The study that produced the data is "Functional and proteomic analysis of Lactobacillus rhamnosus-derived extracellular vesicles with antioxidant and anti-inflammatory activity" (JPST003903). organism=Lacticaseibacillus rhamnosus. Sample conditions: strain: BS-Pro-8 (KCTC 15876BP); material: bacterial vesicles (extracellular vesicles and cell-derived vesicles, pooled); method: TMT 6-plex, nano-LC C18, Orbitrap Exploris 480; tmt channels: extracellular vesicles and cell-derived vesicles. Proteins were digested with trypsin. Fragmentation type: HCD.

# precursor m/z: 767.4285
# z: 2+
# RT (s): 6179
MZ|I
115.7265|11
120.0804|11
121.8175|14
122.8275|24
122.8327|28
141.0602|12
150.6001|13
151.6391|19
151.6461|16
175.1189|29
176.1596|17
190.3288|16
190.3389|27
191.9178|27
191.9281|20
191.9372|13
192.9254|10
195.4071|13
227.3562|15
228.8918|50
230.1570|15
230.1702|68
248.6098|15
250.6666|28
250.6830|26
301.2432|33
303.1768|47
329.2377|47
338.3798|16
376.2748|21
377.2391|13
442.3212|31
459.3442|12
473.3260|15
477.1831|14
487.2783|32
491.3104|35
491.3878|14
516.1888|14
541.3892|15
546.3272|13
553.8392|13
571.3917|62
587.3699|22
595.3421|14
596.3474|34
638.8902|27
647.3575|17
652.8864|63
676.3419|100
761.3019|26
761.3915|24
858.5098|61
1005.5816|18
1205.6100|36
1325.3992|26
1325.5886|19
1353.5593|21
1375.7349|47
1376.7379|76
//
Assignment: (tmt)-VLVTTDFPEQR - 99%
Modified residues: a TMT 6/10/11-plex tag on the N-terminus
Chemical formula: C66[13C]4H113N16[15N]O21
Calculated monoisotopic mass: 1532.8401 Da
Bonds covered: 7 of 10
Protein: Ribosome maturation factor RimM (rimM, A0A0J6V3V9)
Taxon: Lacticaseibacillus rhamnosus
Observed mass: 1532.842 Da
Order taken from the database: T4-D6, P8-E9
What each peak is:
y1: 175.1189
y2: 303.1768
y5: 676.3419
y10: 1205.6100
b1: 329.2377
b2: 442.3212
b3: 541.3892
b6: 858.5098
b7: 1005.5816
a1: 301.2432
F immonium: 120.0804
whole tag: 230.1702